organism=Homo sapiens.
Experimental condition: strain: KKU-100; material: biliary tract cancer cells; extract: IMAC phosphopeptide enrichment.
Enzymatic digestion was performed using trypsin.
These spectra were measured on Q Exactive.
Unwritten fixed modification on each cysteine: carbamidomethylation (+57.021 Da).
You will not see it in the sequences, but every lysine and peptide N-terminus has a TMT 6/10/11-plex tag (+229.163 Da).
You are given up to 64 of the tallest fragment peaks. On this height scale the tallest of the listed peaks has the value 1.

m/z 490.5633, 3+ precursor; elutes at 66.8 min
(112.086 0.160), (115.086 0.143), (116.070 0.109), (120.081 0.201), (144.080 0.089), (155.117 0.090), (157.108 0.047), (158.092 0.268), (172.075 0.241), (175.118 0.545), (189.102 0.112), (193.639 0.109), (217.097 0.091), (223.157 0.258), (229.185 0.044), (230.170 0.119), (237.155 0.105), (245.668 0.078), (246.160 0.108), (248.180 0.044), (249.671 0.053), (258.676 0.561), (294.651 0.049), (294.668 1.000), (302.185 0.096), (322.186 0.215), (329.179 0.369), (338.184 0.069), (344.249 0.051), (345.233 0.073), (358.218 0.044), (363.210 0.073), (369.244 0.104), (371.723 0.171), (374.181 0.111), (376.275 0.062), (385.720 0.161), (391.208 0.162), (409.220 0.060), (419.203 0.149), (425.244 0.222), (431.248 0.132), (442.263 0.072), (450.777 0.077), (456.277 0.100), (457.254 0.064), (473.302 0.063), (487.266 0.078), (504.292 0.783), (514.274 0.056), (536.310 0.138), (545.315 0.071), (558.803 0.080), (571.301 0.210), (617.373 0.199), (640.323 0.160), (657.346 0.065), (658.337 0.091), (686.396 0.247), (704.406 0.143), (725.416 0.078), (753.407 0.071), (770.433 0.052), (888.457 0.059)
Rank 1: RSDS[+79.9663]LLS[+79.9663]FR
P(correct): 0.99
Modifications: phosphorylation on S4 and phosphorylation on S7
Chemical formula: C54[13C]4H99N16[15N]O23P2
Theoretical neutral mass: 1468.6680 Da
Precursor mass error: +0.1 ppm
Intensity explained: 51%
Cleavages seen: 5 of 8
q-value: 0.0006
Precursor neutral mass: 1468.668 Da
Peak labels:
ion	m/z
imm R-NH3	112.086
imm F	120.081
y1-H2O	157.108
y1-NH3	158.092
y1	175.118
b1++	193.639
intact tag	230.170
b2++	237.155
b3++	294.668
y2	322.186
b4-H3PO4++	329.179
b5-H3PO4++	385.720
y3-H3PO4	391.208
b6-H3PO4++	442.263
b2-NH3	456.277
b2	473.302
y4-H3PO4	504.292
b3-NH3	571.301
y5-H3PO4	617.373
b4-H3PO4	657.346
b5-H3PO4	770.433